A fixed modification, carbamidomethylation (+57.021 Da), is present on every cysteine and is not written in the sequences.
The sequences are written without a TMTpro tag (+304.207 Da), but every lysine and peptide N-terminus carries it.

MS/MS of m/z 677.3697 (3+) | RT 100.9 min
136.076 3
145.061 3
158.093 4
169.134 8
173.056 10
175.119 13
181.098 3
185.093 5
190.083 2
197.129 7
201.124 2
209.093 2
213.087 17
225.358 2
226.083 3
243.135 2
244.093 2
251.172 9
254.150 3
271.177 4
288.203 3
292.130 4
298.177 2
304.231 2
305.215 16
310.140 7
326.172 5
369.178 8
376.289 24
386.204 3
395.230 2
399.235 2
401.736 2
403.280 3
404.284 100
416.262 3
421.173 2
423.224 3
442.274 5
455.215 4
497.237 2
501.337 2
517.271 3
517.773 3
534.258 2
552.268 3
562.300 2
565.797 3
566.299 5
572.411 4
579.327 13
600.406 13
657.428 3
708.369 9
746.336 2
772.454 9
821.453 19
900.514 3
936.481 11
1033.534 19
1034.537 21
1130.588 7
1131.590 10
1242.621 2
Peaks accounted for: 175.119 -> y(1) +R | 288.203 -> y(2) +I | 416.262 -> y(3) +Q | 579.327 -> y(4) +Y | 708.369 -> y(5) +E | 821.453 -> y(6) +I | 936.481 -> y(7) +D | 1033.534 -> y(8) +P | 517.271 -> y(8)^2 | 1130.588 -> y(9) +P | 565.797 -> y(9)^2 | 404.284 -> b(1) +V | 501.337 -> b(2) +P | 600.406 -> b(3) +V | 657.428 -> b(4) +G | 772.454 -> b(5) +D | 900.514 -> b(6) +Q | 158.093 -> y(1)-17 | 271.177 -> y(2)-17 | 399.235 -> y(3)-17 | 562.300 -> y(4)-17 | 376.289 -> a(1) | 572.411 -> a(3) | 145.061 -> internal-GD-28 | 169.134 -> internal-PV-28 | 173.056 -> internal-GD | 185.093 -> internal-PD-28 | 197.129 -> internal-PV | 213.087 -> internal-PD | 243.135 -> internal-IE | 244.093 -> internal-DQ | 254.150 -> internal-PVG | 292.130 -> internal-YQ | 310.140 -> internal-PPD | 326.172 -> internal-PDI | 369.178 -> internal-PVGD | 421.173 -> internal-EYQ | 423.224 -> internal-PPDI | 455.215 -> internal-PDIE | 497.237 -> internal-PVGDQ | 534.258 -> internal-IEYQ | 552.268 -> internal-PPDIE | 746.336 -> internal-PDIEYQ | 136.076 -> imm Y | 305.215 -> intact tag | 517.773 -> y(8)^2 M+1 | 1034.537 -> y(8) M+1
Proposed peptide: VPVGDQPPDIEYQIR
Confidence in the match: 99%
Formula: C85[13C]7H145N21[15N]2O28
Theoretical neutral mass: 2029.0805 Da
Species: Rattus norvegicus
Precursor neutral mass: 2029.087 Da
Residues the ladder does not order: none

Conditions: Species sampled: Rattus norvegicus. Conditions of this sample: material: whole brain. The proteins underwent trypsin digestion. Instrument and fragmentation method: Orbitrap Fusion, HCD.